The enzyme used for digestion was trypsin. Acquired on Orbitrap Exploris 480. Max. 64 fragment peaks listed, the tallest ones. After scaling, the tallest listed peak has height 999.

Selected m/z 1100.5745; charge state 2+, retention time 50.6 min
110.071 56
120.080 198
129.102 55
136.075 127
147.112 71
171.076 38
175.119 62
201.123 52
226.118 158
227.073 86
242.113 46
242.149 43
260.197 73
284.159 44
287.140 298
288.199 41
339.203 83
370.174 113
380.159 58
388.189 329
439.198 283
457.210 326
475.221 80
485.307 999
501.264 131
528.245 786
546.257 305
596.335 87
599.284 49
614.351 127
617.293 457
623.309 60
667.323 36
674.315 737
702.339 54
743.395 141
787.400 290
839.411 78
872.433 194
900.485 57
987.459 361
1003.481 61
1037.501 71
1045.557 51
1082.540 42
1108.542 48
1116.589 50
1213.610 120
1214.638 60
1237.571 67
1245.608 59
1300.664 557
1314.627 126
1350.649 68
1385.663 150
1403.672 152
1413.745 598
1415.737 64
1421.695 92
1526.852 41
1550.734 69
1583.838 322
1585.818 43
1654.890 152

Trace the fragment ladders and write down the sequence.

Since the precursor at m/z 1100.5745 has charge 2+, its neutral mass is 2199.134 Da.

Start at 19.018 (water plus a proton) and follow the y series from the C-terminus:
y1 147.112: +128.094 = K
y2 260.197: +113.085 = L/I
y4 485.307: +225.110 = a gap, perhaps P + Q
y5 614.351: +129.044 = E
y6 743.395: +129.044 = E
y7 872.433: +129.038 = E
y8 987.459: +115.026 = D
y10 1213.610: +226.151 = perhaps L/I + L/I
y12 1413.745: +200.135 = a gap, perhaps L/I + S, or T + V
y14 1583.838: +170.093 = a gap, perhaps A + V, or G + L/I
y15 1654.890: +71.052 = A
Last y -> MH+ (whole peptide): 545.25 = a gap that this step does not resolve

The b series goes from the N-terminus, and its starting value is a proton (1.007):
b(n) 287.140: +286.133 = a gap that this step does not resolve
b(n) 388.189: +101.049 = T
b(n) 475.221: +87.032 = S
b(n) 546.257: +71.036 = A
b(n) 617.293: +71.036 = A
b(n) 674.315: +57.022 = G
b(n) 787.400: +113.085 = L/I
b(n) 900.485: +113.085 = L/I

Joining the ladders at b 900.485 and y 1213.610: 87.05 = S

Combined: <gap 286.133>TSAAGLLS<gap 226.151>DEEE<gap 225.110>LK. These steps give only the mass of each gap. Leu and Ile weigh the same, so both are written L.

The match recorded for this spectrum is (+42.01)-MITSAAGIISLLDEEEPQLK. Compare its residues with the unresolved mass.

286.133 Da is (+42.01)-MI, whose residues add up to 286.135.
226.151 Da is LL, whose residues add up to 226.168.
225.110 Da is PQ, whose residues add up to 225.111.
Its calculated mass is 2199.134 Da, and the precursor gives 2199.134.

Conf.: 0.99
Peak assignments:
- 485.31: y(4)
- 528.25: b(5)-18
- 674.32: b(7)
- 1413.75: y(12)
- 1300.66: y(11)
- 617.29: b(6)
- 987.46: y(8)
- 388.19: b(3)
- 457.21: b(4)-18
- 1583.84: y(14)
- 546.26: b(5)
- 287.14: b(2)
- 787.40: b(8)
- 872.43: y(7)
- 226.12: int(PQ)
- 1654.89: y(15)
- 743.40: y(6)
- 614.35: y(5)
- 1213.61: y(10)
- 370.17: b(3)-18
- 596.34: y(5)-18
- 339.20: int(PQL)
- 475.22: b(4)
- 260.20: y(2)
- 147.11: y(1)
- 900.49: b(9)
- 129.10: y(1)-18
- 201.12: int(IS)
- 599.28: b(6)-18
- 242.15: int(QL)
- 1082.54: y(9)-18